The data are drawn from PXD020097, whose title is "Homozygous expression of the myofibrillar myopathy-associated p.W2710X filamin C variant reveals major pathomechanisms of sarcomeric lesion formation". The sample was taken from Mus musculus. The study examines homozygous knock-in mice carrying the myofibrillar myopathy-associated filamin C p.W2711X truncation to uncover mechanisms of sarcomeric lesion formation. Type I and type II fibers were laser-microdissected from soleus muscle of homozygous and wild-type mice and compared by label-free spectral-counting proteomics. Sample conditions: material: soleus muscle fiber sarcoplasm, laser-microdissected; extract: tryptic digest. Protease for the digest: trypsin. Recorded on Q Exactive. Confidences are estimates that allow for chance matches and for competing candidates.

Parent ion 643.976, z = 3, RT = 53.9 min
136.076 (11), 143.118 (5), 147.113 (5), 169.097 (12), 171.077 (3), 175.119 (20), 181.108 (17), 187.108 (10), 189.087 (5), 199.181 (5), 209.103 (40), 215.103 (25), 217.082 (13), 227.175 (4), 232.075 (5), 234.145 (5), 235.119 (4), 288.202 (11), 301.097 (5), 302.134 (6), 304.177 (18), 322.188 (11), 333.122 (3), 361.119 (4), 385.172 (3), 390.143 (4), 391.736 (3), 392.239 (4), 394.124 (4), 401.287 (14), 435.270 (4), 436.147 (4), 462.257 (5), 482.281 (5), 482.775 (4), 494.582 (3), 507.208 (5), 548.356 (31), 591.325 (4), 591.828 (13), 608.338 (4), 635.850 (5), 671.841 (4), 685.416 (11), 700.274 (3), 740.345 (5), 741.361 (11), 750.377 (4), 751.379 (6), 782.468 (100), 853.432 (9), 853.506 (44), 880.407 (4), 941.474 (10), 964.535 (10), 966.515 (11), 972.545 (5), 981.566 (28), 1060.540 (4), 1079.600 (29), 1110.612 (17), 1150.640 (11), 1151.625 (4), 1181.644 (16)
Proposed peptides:
1. VDSEGTC[Carbamidomethyl]AEQAPHFLLR | 99%
Chemical formula: C82H128N24O28S
Monoisotopic mass: 1928.9051 Da
Intensity explained: 59%
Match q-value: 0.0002
Species: Mus musculus
Neutral mass: 1928.906 Da
Order not fixed by the main ion series: V1-D2, G5-C7
Labelled peaks:
175.119  y1
288.202  y2
401.287  y3
548.356  y4
685.416  y5
782.468  y6
391.736  y6(2+)
853.506  y7
981.566  y8
1110.612  y9
1181.644  y10
591.325  y10(2+)
750.377  y13(2+)
215.103  b2
302.134  b3
964.535  y8-NH3
482.775  y8-NH3(2+)
187.108  a2
169.097  internal AP
189.087  internal SE-CO
199.181  internal LL-CO
217.082  internal SE
227.175  internal LL
232.075  internal C[Carbamidomethyl]A
235.119  internal PH
333.122  internal TC[Carbamidomethyl]A
361.119  internal C[Carbamidomethyl]AE
390.143  internal GTC[Carbamidomethyl]A